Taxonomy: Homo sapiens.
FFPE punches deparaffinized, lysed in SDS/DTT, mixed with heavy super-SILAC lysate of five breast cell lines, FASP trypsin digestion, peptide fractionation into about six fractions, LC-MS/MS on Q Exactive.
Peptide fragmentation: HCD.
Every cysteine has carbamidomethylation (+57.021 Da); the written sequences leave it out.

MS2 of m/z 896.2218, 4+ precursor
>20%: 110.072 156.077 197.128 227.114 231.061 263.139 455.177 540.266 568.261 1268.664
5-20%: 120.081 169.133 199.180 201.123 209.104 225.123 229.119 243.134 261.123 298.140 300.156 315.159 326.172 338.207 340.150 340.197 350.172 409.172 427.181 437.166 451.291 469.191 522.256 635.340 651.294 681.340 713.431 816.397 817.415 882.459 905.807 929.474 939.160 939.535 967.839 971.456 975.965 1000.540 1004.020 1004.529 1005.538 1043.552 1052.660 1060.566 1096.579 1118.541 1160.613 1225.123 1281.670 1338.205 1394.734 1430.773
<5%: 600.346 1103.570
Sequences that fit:
1) [Gln->pyro-Glu]-QIDDILSVASVRPAVLQVECHPYLAQNELIAH: 90%
Modifications: cyclisation to pyroglutamate on the N-terminus; Precursor error: +6.5 ppm; Share of listed intensity explained: 64%; Bond coverage: 10 of 31; Protein match: Aldo-keto reductase family 1 member A1 (AKR1A1, P14550); Location: 168-199; Measured neutral mass: 3580.858 Da
Labelled peaks: imm H 110.072; y1 156.077; a2 197.128; int. LS 201.123; y2-18 209.104; b2 225.123; y2 227.114; int. ID 229.119; int. DD 231.061; int. EL 243.134; int. PY 261.123; b3 340.150; y3 340.197; a4 427.181; b4-18 437.166; b4 455.177; a5 540.266; b5 568.261; b6 681.340; y24^3+ 905.807; y26^3+ 967.839; b19-17^2+ 1000.540; y27^3+ 1005.538; y11 1268.664; b14-18 1430.773